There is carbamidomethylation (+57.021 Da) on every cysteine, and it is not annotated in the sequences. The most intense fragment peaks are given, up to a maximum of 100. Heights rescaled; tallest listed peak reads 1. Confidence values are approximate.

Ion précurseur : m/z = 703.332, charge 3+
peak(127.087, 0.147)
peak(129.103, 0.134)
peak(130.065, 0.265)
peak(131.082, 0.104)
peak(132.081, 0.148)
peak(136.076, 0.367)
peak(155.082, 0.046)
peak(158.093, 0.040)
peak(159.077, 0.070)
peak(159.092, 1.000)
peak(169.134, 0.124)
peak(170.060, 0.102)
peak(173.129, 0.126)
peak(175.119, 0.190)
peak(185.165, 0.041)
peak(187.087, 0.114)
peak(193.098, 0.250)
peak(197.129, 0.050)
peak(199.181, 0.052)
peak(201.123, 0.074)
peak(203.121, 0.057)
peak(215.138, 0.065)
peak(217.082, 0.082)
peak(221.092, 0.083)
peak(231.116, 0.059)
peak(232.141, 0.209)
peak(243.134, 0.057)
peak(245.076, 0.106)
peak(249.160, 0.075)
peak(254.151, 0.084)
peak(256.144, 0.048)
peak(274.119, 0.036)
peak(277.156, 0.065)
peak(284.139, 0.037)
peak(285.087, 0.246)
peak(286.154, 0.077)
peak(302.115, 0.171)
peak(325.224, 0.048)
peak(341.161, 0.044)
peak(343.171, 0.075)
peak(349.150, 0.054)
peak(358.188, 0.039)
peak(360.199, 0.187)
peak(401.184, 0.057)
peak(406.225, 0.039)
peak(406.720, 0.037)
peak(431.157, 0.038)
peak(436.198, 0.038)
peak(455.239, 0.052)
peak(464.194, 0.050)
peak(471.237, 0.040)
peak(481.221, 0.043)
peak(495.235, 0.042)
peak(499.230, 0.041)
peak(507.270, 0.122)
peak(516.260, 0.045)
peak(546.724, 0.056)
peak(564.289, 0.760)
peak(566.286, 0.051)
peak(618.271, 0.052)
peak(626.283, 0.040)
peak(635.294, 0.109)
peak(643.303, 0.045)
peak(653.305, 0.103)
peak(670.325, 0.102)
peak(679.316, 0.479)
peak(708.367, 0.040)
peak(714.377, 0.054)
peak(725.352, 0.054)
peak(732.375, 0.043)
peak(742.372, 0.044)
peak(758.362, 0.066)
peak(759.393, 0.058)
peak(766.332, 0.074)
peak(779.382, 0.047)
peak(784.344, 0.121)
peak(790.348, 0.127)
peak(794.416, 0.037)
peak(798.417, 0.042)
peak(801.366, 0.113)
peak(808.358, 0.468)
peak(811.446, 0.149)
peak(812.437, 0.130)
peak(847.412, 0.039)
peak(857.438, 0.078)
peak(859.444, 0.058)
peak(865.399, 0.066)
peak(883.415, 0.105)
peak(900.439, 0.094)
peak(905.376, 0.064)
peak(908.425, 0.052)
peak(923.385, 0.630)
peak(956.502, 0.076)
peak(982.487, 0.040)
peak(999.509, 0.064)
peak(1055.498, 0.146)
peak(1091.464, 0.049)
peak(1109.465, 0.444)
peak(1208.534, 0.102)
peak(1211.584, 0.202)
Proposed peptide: SAGPWK(+43.01)MVVWDEDGFQGR 90%
Mods: carbamylation on K6
Chemical formula: C94H134N26O28S
Matched intensity: 61%
Protein: Beta-crystallin A4 (CRYBA4, P53673)
Residues: 8-25
Taxon: Homo sapiens
Neutral mass: 2106.974 Da
Ion assignments: internal GP-CO 127.087, a2 131.082, internal GP 155.082, y1-NH3 158.093, b2 159.077, W immonium 159.092, y1 175.119, internal MV-CO 203.121, internal DE-CO 217.082, internal MV 231.116, y2 232.141, internal DE 245.076, internal PW-CO 256.144, internal WD-CO 274.119, internal PW 284.139, internal VW 286.154, internal WD 302.115, internal GPW 341.161, y3-NH3 343.171, internal WK(+43.01) 358.188, y3 360.199, internal VWD 401.184, internal WDE 431.157, internal PWK(+43.01) 455.239, a5 471.237, b5-H2O 481.221, b5 499.230, y4 507.270, internal MVVW 516.260, y9-NH3 2+ 546.724, y5 564.289, b6-NH3 653.305, b6 670.325, y6 679.316, b7-NH3 784.344, y7-H2O 790.348, b7 801.366, y7 808.358, b8-NH3 883.415, b8 900.439, y8-H2O 905.376, y8 923.385, b9-NH3 982.487, b9 999.509, y9-H2O 1091.464, y9 1109.465, y10 1208.534

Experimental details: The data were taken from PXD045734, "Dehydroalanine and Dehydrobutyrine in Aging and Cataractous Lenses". The origin of the sample is Homo sapiens. Experimental condition: material: lens fiber cells; extract: urea-soluble fraction; lens region: inner nucleus. The peptides come from proteins digested with trypsin. Fragmentation: HCD; instrument: Q Exactive.